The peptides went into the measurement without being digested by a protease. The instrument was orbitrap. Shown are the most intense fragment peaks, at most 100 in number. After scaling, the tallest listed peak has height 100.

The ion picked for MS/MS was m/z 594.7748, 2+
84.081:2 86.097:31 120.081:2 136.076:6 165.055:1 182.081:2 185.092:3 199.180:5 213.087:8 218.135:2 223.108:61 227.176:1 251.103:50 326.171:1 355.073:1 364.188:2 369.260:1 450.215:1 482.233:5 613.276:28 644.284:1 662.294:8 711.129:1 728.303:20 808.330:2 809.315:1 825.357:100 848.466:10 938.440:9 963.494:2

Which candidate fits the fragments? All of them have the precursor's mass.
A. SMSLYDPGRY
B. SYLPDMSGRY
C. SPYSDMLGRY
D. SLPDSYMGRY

Final answer: B, SYLPDMSGRY. In terms of matched b and y ions, the counts are 1 for A, 8 for B, 2 for C and 1 for D.

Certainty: almost certain, 99%
Marked peaks: 86.097: imm L/I, 136.076: imm Y, 182.081: y1, 185.092: internal PD-CO, 213.087: internal PD, 223.108: a2, 251.103: b2, 326.171: internal LPD, 364.188: b3, 482.233: y4, 613.276: y5, 644.284: internal PDMSGR, 728.303: y6, 808.330: y7-NH3, 825.357: y7, 938.440: y8